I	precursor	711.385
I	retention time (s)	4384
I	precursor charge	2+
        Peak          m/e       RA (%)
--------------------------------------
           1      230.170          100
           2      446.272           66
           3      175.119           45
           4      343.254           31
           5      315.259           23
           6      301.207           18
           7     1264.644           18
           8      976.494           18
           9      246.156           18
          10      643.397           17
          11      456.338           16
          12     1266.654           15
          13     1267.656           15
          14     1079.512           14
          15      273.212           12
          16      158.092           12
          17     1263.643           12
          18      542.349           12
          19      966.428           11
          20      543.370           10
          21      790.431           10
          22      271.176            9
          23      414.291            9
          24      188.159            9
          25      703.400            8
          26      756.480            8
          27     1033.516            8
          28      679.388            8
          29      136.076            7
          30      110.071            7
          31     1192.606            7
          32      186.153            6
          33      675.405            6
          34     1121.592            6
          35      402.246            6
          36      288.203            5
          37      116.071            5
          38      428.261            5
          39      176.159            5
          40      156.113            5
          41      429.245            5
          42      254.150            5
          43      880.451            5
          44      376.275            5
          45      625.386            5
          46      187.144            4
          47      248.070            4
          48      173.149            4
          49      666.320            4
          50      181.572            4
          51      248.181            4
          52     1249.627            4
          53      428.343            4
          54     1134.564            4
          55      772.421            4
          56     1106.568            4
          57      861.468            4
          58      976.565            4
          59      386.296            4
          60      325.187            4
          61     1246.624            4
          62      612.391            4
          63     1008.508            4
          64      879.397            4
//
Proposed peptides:
- [TMT6plex]-LLSC[Carbamidomethyl]SADGTLR | low
- [TMT6plex]-LLSC[Carbamidomethyl]SADGTIR | very low
I/L variants: identical fragment masses.
Measured neutral mass: 1420.755 Da
Peak assignments for the leading candidate:
230.17 intact tag
446.27 y4
175.12 y1
343.25 b1
315.26 a1
976.49 b7
456.34 b2
1079.51 y10
158.09 y1-NH3
966.43 y9
543.37 b3
790.43 b5
271.18 y2-NH3
703.40 b4
1033.52 b8
675.41 a4
288.20 y2
428.26 y4-H2O
429.25 y4-NH3
248.07 SC[Carbamidomethyl] internal
428.34 a2
1134.56 b9
772.42 b5-H2O
1106.57 a9
861.47 b6
879.40 y8

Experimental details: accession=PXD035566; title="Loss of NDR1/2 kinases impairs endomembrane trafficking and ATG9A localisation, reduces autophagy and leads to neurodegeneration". The origin of the sample is Mus musculus. Conditions of this sample: strain: C57BL/6J background; material: hippocampus; time: postnatal day 20; extract: total proteome (phospho-enrichment flow-through), high-pH reversed-phase fraction; tmt mix: 5 control and 5 Ndr1/2 double knockout hippocampi; fraction: high-pH fraction 4. The protease here was trypsin. Which instrument and fragmentation? Orbitrap Eclipse and HCD.